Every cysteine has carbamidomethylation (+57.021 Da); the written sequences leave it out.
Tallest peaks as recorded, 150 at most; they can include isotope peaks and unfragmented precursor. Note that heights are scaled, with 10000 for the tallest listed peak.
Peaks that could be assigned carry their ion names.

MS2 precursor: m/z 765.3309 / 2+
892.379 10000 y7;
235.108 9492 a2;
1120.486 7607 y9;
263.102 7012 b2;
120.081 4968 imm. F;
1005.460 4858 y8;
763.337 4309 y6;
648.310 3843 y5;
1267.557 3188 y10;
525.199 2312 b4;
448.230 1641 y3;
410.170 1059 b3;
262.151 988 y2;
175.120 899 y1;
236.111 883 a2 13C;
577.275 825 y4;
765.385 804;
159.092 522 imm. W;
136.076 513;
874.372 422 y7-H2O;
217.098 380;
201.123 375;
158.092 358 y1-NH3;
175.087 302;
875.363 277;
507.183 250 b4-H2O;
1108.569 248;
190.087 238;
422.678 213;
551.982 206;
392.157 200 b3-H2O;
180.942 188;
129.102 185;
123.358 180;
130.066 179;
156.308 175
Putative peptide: DFFDIEDAEWSR [99%]
Calculated monoisotopic mass: 1528.6470 Da | Precursor error: +0.1 ppm | Matched intensity: 94% | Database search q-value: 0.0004 | Observed mass: 1528.647 Da | Stretches of unproven order: D1-F2

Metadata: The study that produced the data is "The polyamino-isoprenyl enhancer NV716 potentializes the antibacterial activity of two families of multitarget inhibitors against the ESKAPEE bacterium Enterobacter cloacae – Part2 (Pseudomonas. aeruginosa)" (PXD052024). Sample: Pseudomonas aeruginosa BWHPSA046. The sample: strain: PAO1; material: total cell lysate; extract: streptavidin enrichment of desthiobiotin-clicked proteins. Protease: trypsin. Note that the instrument was Q Exactive Plus. The software merged each recognised isotope cluster into one peak at charge 1.